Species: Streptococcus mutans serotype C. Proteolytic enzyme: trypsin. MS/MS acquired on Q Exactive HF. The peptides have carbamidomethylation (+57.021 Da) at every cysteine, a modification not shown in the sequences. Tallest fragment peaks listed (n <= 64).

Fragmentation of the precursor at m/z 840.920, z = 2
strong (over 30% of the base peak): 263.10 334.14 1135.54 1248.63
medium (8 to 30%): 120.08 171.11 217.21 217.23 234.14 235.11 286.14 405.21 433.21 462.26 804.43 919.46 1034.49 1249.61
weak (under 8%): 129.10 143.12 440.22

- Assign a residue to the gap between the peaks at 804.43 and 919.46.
  The gap amounts to 115.03; the matching residue is asparagine (N) with deamidation at residue mass 115.03.

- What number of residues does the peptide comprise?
  The peptide has 16 residues.

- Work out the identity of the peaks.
  120.08 is imm(F), 129.10 is y1-H2O, 143.12 is internal-AV-CO, 171.11 is internal-AV, 234.14 is y2, 235.11 is a2, 263.10 is b2, 286.14 is internal-DAV, 334.14 is b3, 405.21 is a4, 433.21 is b4, 462.26 is y4, 804.43 is y8, 919.46 is y9, 1034.49 is y10, 1135.54 is y11, 1248.63 is y12

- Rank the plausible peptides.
    FDAVLTDN[Deamidated]GATIVESK (98%)

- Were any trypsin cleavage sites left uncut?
  No missed sites.

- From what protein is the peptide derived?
  Small ribosomal subunit protein bS6 (rpsF, Q8DSD7), residues 26 to 41.

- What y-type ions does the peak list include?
  y2, y4, y8, y9, y10, y11 and y12.